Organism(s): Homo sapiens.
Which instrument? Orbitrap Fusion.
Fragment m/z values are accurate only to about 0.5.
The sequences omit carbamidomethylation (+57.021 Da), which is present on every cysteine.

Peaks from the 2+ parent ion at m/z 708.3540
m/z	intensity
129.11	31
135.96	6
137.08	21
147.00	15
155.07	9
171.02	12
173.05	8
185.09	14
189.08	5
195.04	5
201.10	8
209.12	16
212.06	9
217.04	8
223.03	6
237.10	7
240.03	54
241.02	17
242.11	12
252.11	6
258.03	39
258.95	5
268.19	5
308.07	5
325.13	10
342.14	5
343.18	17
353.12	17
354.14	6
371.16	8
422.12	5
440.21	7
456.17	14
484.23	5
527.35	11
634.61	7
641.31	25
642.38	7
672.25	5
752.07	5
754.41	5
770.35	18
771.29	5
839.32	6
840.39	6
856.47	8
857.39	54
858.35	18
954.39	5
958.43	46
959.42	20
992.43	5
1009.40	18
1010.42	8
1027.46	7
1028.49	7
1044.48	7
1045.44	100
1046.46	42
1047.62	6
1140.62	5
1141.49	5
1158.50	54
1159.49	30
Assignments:
y1 185.09
y2 242.11
y4 456.17
y5 527.35
y6 641.31
y7 770.35
y8 857.39
y9 958.43
y10 1045.44
y11 1158.50
b2 258.03
b3 371.16
y3-H2O 325.13
y8-H2O 839.32
y10-H2O 1027.46
y11-H2O 1140.62
y11-NH3 1141.49
b2-H2O 240.03
b3-H2O 353.12
b4-H2O 440.21
y3 or a3 343.18
y6+i 642.38
y7+i 771.29
y8+i 858.35
y9+i 959.42
y10+i 1046.46
y11+i 1159.49
First choice: EQLSTSENALTGR(+10)
Reliability: high, 99%
Molecular formula: C50[13C]6H96N14[15N]4O24 | Matched intensity: 67% | Bonds covered: 10 of 12 | Organism: Homo sapiens | Precursor neutral mass: 1414.693 Da